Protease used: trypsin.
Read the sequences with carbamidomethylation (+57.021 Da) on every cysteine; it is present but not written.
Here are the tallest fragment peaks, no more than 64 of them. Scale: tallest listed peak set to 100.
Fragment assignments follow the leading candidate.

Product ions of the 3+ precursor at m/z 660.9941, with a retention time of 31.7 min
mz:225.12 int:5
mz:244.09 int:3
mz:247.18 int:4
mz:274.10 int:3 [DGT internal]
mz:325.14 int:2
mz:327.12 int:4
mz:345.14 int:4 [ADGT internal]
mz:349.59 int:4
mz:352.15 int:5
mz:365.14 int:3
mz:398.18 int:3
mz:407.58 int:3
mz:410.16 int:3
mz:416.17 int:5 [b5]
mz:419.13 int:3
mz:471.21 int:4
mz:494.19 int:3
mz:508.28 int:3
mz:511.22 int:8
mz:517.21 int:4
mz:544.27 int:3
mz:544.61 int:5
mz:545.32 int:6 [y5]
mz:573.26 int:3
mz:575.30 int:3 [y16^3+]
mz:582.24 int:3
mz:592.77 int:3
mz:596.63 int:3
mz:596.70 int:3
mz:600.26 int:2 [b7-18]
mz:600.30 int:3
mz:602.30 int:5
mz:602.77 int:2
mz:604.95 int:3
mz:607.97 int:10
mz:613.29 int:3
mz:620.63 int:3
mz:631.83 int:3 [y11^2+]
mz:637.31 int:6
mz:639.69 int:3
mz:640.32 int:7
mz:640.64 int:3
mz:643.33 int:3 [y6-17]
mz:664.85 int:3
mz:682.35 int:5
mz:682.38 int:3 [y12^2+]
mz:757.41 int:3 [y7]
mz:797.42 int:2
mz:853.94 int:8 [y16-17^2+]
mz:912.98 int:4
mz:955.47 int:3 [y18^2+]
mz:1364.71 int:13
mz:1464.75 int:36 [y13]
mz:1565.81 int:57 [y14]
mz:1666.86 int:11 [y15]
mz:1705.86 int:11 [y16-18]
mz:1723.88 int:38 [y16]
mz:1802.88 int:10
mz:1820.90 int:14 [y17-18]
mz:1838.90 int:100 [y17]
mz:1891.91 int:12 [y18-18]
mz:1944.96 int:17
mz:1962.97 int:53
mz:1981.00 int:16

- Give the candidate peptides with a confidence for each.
  AADGTTTTTFTRPDGIEVK
ID confidence: very high, 99%